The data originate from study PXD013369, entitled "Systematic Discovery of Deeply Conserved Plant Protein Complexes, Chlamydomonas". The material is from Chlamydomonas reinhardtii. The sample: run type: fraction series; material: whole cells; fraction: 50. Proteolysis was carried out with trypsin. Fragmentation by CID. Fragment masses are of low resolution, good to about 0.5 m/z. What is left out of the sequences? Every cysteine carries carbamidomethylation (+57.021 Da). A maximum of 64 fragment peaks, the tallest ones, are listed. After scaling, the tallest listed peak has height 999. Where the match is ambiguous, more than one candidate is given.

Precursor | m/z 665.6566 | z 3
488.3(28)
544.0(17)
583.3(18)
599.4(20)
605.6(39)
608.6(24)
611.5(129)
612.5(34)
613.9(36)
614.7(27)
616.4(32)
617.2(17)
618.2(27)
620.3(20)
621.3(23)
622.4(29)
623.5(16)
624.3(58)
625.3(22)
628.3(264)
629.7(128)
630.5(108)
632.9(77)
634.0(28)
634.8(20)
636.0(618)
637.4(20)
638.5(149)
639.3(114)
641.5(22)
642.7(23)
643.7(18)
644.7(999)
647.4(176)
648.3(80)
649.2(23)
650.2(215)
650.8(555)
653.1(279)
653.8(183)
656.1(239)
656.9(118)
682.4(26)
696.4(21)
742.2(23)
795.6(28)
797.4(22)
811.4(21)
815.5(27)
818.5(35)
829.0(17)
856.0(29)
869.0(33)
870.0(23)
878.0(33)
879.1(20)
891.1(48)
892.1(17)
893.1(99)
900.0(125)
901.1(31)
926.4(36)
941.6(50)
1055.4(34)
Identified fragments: [(611.5, "y6"), (682.4, "y7"), (811.4, "y8"), (893.1, "y17++"), (628.3, "y18+++"), (797.4, "b8"), (926.4, "b9"), (1055.4, "b10"), (612.5, "y6 iso1")]
What it could be:
  LPGAEEEAEEEEAPAAKPK, good
Modified residues: none
Formula: C85H135N21O34
Explained intensity: 11%
Bonds covered: 8 of 18
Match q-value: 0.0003
Source protein: Eukaryotic translation initiation factor 5B (CHLRE_02g078100v5, A0A2K3E0D8)
Location: 278-296
Residues whose order the peaks leave open: G3-A8, P14-K19